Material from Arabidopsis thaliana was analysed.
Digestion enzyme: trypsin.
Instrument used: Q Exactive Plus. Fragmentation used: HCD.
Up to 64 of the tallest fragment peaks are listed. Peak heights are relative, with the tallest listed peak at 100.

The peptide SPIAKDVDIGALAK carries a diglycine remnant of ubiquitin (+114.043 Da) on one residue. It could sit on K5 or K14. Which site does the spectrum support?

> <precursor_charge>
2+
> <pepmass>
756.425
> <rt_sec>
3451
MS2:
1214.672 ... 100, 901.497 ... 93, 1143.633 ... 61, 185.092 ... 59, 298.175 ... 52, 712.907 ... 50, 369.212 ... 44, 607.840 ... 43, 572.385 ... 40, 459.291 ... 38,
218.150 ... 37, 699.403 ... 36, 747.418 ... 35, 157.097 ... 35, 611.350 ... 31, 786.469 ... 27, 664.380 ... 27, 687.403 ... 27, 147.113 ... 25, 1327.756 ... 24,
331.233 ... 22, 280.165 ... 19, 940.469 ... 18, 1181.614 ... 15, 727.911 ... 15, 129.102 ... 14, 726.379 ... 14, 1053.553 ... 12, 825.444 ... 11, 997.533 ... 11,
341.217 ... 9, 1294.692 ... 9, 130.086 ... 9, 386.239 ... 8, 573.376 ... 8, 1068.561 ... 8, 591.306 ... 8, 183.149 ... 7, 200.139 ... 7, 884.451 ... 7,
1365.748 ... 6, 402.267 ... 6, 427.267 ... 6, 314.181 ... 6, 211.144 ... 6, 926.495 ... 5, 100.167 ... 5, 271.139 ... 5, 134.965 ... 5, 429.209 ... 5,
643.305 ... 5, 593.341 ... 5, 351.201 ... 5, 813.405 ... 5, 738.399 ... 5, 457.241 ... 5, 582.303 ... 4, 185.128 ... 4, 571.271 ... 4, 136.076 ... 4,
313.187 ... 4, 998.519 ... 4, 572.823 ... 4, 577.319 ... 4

Judged by y2+ at 218.150, y5+ at 459.291 and y9+ at 901.497, the fit is to K5 and not to K14. It sits on K5: SPIAK[GG]DVDIGALAK.

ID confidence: confident
Assigned peaks:
* 129.10 = y1-H2O+
* 130.09 = y1-NH3+
* 147.11 = y1+
* 157.10 = a2+
* 183.15 = internal PI-CO
* 185.09 = b2+
* 185.13 = internal IA
* 200.14 = y2-H2O+
* 211.14 = internal PI
* 218.15 = y2+
* 280.17 = b3-H2O+
* 298.18 = b3+
* 313.19 = internal GALA
* 314.18 = internal AK[GG]
* 331.23 = y3+
* 341.22 = a4+
* 351.20 = b4-H2O+
* 369.21 = b4+
* 402.27 = y4+
* 427.27 = internal IAK[GG]
* 429.21 = internal AK[GG]D
* 457.24 = internal K[GG]DV
* 459.29 = y5+
* 582.30 = b11-H2O++
* 591.31 = b11++
* 593.34 = b5-H2O+
* 607.84 = y11++
* 611.35 = b5+
* 664.38 = y12++
* 687.40 = y7+
* 712.91 = y13++
* 726.38 = b6+
* 747.42 = prec-H2O++
* 786.47 = y8+
* 825.44 = b7+
* 901.50 = y9+
* 940.47 = b8+
* 1053.55 = b9+
* 1143.63 = y10+
* 1181.61 = b11+
* 1214.67 = y11+
* 1294.69 = b12+
* 1327.76 = y12+